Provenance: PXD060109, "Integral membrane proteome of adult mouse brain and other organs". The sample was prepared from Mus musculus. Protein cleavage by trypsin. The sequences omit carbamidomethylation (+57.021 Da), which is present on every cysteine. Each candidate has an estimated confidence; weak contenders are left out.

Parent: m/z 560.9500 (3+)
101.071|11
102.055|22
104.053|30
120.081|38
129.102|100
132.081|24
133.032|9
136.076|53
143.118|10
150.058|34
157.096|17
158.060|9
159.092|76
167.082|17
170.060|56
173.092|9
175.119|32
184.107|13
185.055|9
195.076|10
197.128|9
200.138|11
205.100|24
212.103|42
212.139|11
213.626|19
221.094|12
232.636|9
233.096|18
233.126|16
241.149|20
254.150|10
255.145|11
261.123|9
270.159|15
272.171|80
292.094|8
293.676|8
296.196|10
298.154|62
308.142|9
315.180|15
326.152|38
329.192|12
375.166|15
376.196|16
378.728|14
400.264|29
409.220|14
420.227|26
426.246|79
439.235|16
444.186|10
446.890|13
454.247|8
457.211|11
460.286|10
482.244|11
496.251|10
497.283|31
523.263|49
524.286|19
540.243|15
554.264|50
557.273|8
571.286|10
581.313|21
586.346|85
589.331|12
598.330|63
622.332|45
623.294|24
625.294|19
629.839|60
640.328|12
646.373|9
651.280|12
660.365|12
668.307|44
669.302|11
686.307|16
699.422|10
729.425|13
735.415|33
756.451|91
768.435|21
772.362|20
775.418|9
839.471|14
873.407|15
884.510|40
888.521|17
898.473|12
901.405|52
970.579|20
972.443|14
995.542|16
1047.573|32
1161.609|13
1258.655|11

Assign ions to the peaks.
175.119 y1 +R, 376.196 y3 +SN, 523.263 y4 +F, 622.332 y5 +V, 735.415 y6 +L, 898.473 y7 +Y, 995.542 y8 +P, 444.186 b4, 557.273 b5 +I, 686.307 b6 +E, 540.243 b5-NH3, 668.307 b6-H2O, 101.071 a1, 102.055 E immonium, 120.081 F immonium, 136.076 Y immonium

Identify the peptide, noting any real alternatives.
QNSNIEPYLVFSNR
P(correct): 99%
Another precursor seems to contribute: AKPVVSFIAGITAPPGR/3 at m/z 561.00, with 200.138 b2, 329.192 y3, 426.246 y4, 497.283 y5, 598.330 y6, 768.435 y8, 839.471 y9, 970.579 b10